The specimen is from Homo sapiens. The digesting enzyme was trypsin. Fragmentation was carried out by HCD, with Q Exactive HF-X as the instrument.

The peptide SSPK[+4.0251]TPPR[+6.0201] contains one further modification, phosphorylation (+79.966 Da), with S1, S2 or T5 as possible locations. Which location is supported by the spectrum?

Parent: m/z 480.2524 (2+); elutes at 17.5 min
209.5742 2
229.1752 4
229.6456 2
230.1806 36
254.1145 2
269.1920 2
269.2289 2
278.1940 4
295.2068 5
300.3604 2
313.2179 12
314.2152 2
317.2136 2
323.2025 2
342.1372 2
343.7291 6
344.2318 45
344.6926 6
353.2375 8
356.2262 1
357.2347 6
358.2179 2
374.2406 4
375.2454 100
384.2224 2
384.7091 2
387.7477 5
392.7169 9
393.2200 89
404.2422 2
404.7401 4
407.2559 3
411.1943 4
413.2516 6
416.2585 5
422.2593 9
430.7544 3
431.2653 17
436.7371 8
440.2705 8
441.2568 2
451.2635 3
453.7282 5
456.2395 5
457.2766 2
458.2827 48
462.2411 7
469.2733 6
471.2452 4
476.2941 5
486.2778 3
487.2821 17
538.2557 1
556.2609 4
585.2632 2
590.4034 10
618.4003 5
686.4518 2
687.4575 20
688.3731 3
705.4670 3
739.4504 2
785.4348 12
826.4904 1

Modification at T5 explains y5(2+) at 344.6926, y6(2+) at 393.2200 and y6 at 785.4348; modification at S2 does not. y6(2+) at 393.2200, y7(2+) at 436.7371 and y6 at 785.4348 can be matched with the modification on T5, but not with it on S1. The position is T5, as in SSPK[+4.0251]T[+79.9663]PPR[+6.0201].

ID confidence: 0.99
Fragment ions: 229.6456 [y4-98(2+)]; 230.1806 [internal PK[+4.0251]]; 254.1145 [b3-18]; 278.1940 [y2]; 317.2136 [internal SPK[+4.0251]]; 344.2318 [y6-98(2+)]; 344.6926 [y5(2+)]; 357.2347 [y3-18]; 358.2179 [y3-17]; 375.2454 [y3]; 384.7091 [y6-17(2+)]; 387.7477 [y7-98(2+)]; 393.2200 [y6(2+)]; 404.2422 [b4]; 411.1943 [internal PK[+4.0251]T[+79.9663]]; 431.2653 [parent-98(2+)]; 436.7371 [y7(2+)]; 458.2827 [y4-98]; 471.2452 [parent-18(2+)]; 487.2821 [b5-98]; 538.2557 [y4-18]; 556.2609 [y4]; 585.2632 [b5]; 590.4034 [y5-98]; 687.4575 [y6-98]; 688.3731 [y5]; 785.4348 [y6]